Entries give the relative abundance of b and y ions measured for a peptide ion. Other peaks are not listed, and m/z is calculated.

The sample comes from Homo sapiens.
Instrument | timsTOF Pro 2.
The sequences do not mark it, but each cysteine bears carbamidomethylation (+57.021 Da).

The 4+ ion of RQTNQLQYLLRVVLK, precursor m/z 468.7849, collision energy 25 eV
285.167 6 b2
359.265 40 y3
500.258 40 b4
502.337 82 y8(2+)
566.366 100 y9(2+)
628.316 50 b5
727.519 35 y6
1003.666 43 y8
1244.809 30 y10

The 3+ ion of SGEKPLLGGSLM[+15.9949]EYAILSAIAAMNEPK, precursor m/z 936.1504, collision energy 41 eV
487.251 100 y4
618.292 61 y5
658.332 40 b13(2+)
689.329 34 y6
725.419 54 b7
760.366 74 y7
775.382 38 b15(2+)
831.924 42 b16(2+)
873.450 62 y8
888.466 51 b17(2+)
944.487 47 y9
984.494 19 y18(2+)
1031.519 38 y10
1098.058 99 y21(2+)
1144.603 46 y11
1186.614 91 b12
1217.621 72 b24(2+)
1257.687 17 y12
1315.656 35 b13

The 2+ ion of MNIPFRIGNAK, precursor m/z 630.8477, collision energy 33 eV
218.150 10 y2
246.091 54 b2
332.193 14 y3
359.175 9 b3
389.214 12 y4
502.298 10 y5
658.399 3 y6
759.397 8 b6
805.468 10 y7
872.481 10 b7
902.521 100 y8
1015.605 10 y9
1043.546 5 b9
1114.583 8 b10
1129.648 6 y10

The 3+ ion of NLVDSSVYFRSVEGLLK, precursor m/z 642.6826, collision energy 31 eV
228.134 29 b2
327.203 43 b3
430.302 38 y4
442.230 35 b4
524.811 42 y9(2+)
606.343 68 y10(2+)
655.877 45 y11(2+)
658.413 22 y6
699.393 30 y12(2+)
742.909 36 y13(2+)
745.445 58 y7
800.422 100 y14(2+)
833.925 42 b15(2+)
849.957 100 y15(2+)
890.467 62 b16(2+)
906.499 40 y16(2+)
1048.615 25 y9
1181.595 47 b10
1211.678 31 y10

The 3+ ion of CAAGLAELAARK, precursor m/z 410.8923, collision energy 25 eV
303.112 64 b3
360.134 29 b4
374.251 53 y3
436.272 57 y8(2+)
445.288 56 y4
464.782 36 y9(2+)
473.218 41 b5
500.301 21 y10(2+)
535.819 42 y11(2+)
544.255 63 b6
558.372 100 y5
673.297 41 b7
687.415 71 y6
758.452 19 y7
871.536 21 y8
928.557 51 y9

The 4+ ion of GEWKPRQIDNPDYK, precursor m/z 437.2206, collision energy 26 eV
310.176 35 y2
377.703 61 b6(2+)
425.203 39 y3
498.275 55 b8(2+)
522.256 100 y4
555.788 45 b9(2+)
598.298 51 b5
612.810 76 b10(2+)
754.399 23 b6
882.458 49 b7